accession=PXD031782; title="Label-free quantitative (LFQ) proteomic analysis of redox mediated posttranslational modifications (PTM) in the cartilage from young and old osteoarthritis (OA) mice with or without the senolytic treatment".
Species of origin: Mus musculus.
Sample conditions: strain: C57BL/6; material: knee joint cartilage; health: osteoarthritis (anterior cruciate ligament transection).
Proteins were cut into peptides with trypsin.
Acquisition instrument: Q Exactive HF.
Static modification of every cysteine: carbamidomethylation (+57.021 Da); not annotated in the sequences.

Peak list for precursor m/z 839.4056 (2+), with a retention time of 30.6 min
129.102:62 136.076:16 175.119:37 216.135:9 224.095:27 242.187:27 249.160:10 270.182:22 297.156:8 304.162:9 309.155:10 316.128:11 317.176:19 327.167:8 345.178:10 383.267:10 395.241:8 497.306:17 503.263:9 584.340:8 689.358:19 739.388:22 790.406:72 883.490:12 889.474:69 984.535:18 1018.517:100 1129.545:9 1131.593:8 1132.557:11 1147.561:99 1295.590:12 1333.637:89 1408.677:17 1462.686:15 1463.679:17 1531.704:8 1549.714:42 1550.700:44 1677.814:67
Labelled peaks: 175.119 is y1, 216.135 is b2, 304.162 is y2, 316.128 is internal EW, 327.167 is b3-H2O, 345.178 is b3, 689.358 is y6, 790.406 is y7, 889.474 is y8, 1018.517 is y9, 1129.545 is y10-H2O, 1147.561 is y10, 1333.637 is y11, 1462.686 is y12, 1463.679 is y12 isotope, 1531.704 is y13-H2O, 1549.714 is y13, 1677.814 is precursor
Candidates, best first:
1) KSEWEEVTNTAVER: firm
Modifications: none
Formula: C71H112N20O27
Calculated mass: 1676.8006 Da
Precursor mass error: -2.3 ppm
Cleavages seen: 10 of 13
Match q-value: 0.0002
Observed mass: 1676.797 Da